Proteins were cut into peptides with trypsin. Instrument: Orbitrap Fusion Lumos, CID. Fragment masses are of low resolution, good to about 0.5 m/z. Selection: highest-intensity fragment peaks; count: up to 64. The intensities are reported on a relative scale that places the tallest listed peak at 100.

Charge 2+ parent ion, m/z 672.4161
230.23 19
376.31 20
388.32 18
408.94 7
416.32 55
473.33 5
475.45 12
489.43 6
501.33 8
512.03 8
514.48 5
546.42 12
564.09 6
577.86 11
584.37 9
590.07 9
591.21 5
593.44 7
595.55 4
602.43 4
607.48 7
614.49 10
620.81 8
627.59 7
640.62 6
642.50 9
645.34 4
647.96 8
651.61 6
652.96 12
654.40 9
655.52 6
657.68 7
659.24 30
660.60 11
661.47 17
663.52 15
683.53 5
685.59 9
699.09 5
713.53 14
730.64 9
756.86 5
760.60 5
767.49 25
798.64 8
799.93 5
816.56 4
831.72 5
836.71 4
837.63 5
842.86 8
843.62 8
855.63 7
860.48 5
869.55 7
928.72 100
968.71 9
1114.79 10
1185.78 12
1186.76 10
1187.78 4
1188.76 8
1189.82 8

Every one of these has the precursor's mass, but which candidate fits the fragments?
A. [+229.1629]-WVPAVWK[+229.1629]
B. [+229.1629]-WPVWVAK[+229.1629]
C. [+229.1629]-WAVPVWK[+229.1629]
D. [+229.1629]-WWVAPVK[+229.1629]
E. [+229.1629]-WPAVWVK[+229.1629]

The answer is E. Matched b and y ions per candidate: 6 for A, 7 for B, 6 for C, 7 for D and 11 for E.

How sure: 0.98
Fragment annotation: 376.31 [y1] | 388.32 [a1] | 416.32 [b1] | 475.45 [y2] | 584.37 [b3] | 661.47 [y3] | 663.52 [precursor-18^2] | 683.53 [b4] | 760.60 [y4] | 831.72 [y5] | 869.55 [b5] | 928.72 [y6] | 968.71 [b6]